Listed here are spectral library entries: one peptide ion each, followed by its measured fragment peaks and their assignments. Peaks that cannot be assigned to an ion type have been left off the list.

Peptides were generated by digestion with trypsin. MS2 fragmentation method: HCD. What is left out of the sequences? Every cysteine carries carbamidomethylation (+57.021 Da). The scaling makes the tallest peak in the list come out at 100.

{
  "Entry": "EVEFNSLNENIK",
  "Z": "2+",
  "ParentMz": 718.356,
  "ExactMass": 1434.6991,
  "peak_list": {"201.123": [100, "a(2)"], "202.083": [9, "NS internal"], "211.107": [31, "b(2)-H2O"], "229.118": [31, "b(2)"], "244.091": [9, "NE internal"], "249.124": [12, "EF-CO internal"], "259.107": [15, "EF-H2O internal"], "262.119": [12, "FN internal"], "277.117": [13, "EF internal"], "340.148": [19, "b(3)-H2O"], "358.156": [9, "b(3)"], "374.239": [17, "y(3)"], "503.277": [12, "y(4)"], "617.316": [42, "y(5)"], "730.417": [13, "y(6)"], "817.445": [43, "y(7)"], "914.450": [13, "y(8)-NH3"], "931.484": [44, "y(8)"], "1078.555": [27, "y(9)"], "1207.588": [21, "y(10)"]}
}
ID confidence: high

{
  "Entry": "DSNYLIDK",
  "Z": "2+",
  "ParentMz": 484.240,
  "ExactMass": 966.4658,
  "peak_list": {"129.102": [59, "y(1)-H2O"], "130.086": [27, "y(1)-NH3"], "136.076": [35, "imm Y"], "147.113": [48, "y(1)"], "175.071": [88, "a(2)"], "203.066": [27, "b(2)"], "227.175": [9, "LI internal"], "244.129": [19, "y(2)-H2O"], "250.117": [12, "NY-CO internal"], "262.139": [100, "y(2)"], "278.114": [19, "NY internal"], "299.101": [13, "b(3)-H2O"], "317.111": [13, "b(3)"], "342.203": [9, "LID internal"], "375.225": [66, "y(3)"], "391.200": [27, "NYL internal"], "488.307": [29, "y(4)"], "651.374": [35, "y(5)"], "748.382": [13, "y(6)-NH3"], "765.415": [28, "y(6)"]}
}
ID confidence: high